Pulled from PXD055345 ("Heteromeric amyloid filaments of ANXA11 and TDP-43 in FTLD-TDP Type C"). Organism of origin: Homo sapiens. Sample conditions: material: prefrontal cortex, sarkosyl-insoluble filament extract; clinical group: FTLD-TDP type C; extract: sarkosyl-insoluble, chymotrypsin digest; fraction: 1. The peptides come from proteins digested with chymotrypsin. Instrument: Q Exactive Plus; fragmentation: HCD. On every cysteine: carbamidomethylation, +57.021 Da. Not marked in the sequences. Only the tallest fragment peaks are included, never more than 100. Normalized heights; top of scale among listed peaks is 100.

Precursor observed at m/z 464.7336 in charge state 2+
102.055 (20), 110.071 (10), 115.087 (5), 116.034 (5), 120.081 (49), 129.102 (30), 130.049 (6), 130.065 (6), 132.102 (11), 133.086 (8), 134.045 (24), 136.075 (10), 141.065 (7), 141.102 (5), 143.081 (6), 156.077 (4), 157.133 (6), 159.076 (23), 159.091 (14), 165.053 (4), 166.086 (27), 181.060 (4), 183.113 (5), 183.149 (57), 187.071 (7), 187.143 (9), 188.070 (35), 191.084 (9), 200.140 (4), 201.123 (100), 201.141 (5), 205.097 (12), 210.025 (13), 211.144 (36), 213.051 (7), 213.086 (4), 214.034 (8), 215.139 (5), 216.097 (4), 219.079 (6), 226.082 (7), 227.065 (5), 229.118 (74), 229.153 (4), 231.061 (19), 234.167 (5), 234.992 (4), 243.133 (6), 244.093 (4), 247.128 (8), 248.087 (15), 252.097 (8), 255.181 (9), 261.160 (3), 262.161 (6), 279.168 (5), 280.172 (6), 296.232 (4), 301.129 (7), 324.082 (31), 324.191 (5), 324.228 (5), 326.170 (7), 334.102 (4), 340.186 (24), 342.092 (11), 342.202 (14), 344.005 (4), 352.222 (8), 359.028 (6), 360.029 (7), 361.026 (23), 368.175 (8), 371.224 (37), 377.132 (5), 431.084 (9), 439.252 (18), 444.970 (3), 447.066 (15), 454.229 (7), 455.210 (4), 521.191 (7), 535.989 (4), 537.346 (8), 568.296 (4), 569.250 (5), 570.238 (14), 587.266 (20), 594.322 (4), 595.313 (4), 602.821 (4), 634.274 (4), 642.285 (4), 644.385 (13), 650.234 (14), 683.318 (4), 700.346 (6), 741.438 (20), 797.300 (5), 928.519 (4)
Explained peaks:
- 134.045: y1
- 248.087: y2
- 377.132: y3
- 587.266: y5
- 700.346: y6
- 229.118: b2
- 342.202: b3
- 439.252: b4
- 116.034: y1-H2O
- 231.061: y2-NH3
- 569.250: y5-H2O
- 570.238: y5-NH3
- 683.318: y6-NH3
- 324.191: b3-H2O
- 201.123: a2
- 324.228: internal LLP
- 340.186: internal PIE
- 454.229: internal PIEN
- 102.055: E immonium
Top hit: DLLPIEND (near certain)
Molecular formula: C40H65N9O16; Calculated monoisotopic mass: 927.4549 Da; Precursor mass error: -2.5 ppm; Backbone bonds with an ion: 6 of 7; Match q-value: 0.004; Specificity: one end was not made by the enzyme